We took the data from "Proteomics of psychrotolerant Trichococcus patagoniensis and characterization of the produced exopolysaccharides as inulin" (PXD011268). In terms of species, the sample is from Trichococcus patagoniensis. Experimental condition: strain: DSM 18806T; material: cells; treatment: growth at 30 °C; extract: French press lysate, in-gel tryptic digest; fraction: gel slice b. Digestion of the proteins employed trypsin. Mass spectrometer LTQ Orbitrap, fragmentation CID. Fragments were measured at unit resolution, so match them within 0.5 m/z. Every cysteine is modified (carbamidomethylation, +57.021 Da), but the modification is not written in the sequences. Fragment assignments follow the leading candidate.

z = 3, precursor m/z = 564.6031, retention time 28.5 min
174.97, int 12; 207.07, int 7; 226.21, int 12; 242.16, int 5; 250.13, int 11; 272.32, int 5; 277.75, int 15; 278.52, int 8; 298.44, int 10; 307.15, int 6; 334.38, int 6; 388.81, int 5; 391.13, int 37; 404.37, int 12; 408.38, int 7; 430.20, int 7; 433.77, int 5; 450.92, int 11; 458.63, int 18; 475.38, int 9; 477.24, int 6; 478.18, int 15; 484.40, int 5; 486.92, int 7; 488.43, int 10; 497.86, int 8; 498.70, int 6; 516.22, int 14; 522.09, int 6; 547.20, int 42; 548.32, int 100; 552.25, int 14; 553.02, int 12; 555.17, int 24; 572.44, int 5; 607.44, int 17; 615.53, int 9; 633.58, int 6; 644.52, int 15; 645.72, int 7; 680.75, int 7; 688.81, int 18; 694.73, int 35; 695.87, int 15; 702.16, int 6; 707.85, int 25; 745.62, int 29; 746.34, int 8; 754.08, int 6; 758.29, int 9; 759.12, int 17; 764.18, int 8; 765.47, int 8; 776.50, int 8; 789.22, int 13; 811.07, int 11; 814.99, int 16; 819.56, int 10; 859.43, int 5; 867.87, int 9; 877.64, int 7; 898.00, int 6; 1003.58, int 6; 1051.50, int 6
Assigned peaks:
174.97: y(1) +R
475.38: y(5)
458.63: b(8)(2+)
707.85: y(14)-18(2+)
555.17: b(5)-18
478.18: b(9)-18(2+)
759.12: b(15)(2+) or y(8)-17
First choice: CVEALELTGDEATGAR, probability 0.90
Mods: only the fixed ones; Mass error: +2.5 ppm; Intensity explained: 15%; Cleavages seen: 3 of 15; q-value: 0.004; Taxon: Trichococcus patagoniensis